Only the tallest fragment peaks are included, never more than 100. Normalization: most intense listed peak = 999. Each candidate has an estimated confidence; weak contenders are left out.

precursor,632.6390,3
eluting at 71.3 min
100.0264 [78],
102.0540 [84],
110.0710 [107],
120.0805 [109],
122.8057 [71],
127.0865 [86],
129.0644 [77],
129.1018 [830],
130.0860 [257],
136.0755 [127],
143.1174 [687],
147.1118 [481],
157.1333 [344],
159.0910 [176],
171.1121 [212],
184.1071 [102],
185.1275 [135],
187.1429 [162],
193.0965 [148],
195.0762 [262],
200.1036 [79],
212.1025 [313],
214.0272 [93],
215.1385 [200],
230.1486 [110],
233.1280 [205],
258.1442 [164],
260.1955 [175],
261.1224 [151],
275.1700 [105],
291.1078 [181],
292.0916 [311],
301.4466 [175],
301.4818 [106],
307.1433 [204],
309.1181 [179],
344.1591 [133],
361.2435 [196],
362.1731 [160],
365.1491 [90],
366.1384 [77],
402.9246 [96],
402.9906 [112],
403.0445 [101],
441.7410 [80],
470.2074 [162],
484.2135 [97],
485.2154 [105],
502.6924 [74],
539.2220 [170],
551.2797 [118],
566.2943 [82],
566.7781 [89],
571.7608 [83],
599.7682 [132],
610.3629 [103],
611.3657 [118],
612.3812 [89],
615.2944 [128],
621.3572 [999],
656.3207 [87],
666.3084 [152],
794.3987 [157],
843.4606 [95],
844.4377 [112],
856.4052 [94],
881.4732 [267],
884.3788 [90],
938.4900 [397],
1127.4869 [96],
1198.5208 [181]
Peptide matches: {"ALTKEEDEWKDFEQK": "90%"}
Molecular formula: C84H126N20O30
Calculated mass: 1894.8949 Da
Precursor error: +0.2 ppm
Bonds covered: 6 of 14
Measured neutral mass: 1894.895 Da
Identified fragments: 102.0540 -> imm(E), 120.0805 -> imm(F), 129.1018 -> y1-H2O, 130.0860 -> y1-NH3, 147.1118 -> y1, 157.1333 -> a2, 159.0910 -> imm(W), 185.1275 -> b2, 258.1442 -> y2-NH3, 275.1700 -> y2, 551.2797 -> y4, 666.3084 -> y5, 794.3987 -> y6

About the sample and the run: Sample origin: Sus scrofa domesticus. enzyme=trypsin. Precursors were fragmented using HCD; instrument: Q Exactive HF.